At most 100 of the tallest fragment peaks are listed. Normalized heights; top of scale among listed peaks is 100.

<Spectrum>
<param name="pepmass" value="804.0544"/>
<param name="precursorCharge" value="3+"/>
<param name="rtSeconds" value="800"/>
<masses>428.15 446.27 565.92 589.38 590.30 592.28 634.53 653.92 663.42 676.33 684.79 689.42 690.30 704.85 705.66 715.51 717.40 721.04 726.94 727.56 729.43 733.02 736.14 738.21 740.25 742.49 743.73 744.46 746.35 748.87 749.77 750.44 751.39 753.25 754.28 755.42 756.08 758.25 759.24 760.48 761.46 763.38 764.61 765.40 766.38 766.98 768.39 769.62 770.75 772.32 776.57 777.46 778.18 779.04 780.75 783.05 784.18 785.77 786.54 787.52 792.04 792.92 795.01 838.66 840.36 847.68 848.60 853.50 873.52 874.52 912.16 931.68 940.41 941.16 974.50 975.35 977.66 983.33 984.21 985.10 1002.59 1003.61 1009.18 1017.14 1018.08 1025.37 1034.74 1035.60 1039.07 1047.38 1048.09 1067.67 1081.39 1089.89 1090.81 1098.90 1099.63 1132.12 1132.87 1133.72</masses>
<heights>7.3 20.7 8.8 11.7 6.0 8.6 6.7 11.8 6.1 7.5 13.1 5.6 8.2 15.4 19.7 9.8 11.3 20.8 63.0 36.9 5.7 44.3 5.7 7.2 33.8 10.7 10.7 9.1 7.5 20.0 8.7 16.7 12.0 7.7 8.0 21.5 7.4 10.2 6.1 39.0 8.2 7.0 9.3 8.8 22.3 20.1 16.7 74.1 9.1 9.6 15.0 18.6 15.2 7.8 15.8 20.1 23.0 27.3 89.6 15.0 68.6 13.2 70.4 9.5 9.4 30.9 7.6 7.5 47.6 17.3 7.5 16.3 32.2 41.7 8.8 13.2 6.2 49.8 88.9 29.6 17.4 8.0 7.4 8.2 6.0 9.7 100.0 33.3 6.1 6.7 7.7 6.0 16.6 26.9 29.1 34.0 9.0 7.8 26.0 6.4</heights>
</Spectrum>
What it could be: {"LTQTSGQ[Deamidated]STHTHKEPASGDEGIK": "90%"}
Calculated mass: 2409.1408 Da; Intensity explained: 35%; Bond coverage: 16 of 22; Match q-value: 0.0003; Taxon: Homo sapiens; Precursor neutral mass: 2409.141 Da; Order taken from the database: L1-T2, S8-H10, S17-D19, G21-I22
Labelled peaks:
m/z 446.27: y4
m/z 776.57: y8
m/z 873.52: y9
m/z 1002.59: y10
m/z 565.92: y11++
m/z 634.53: y12++
m/z 684.79: y13++
m/z 847.68: y16++
m/z 912.16: y17++
m/z 940.41: y18++
m/z 984.21: y19++
m/z 1034.74: y20++
m/z 1098.90: y21++
m/z 733.02: y21+++
m/z 717.40: b7
m/z 704.85: b13++
m/z 769.62: b14++
m/z 853.50: b16++
m/z 983.33: b19++
m/z 1047.38: b20++
m/z 1132.87: b22++
m/z 874.52: y9 isotope
m/z 1003.61: y10 isotope

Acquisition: Sample species: Homo sapiens. Sample details: strain: HEK293T; material: cells; treatment: bait: MALAT1-targeting guide RNA; method: CARPID proximity labelling, LC-MS/MS. Enzymatic digestion was performed using trypsin. MS2 resolution: low (0.5 m/z tolerance).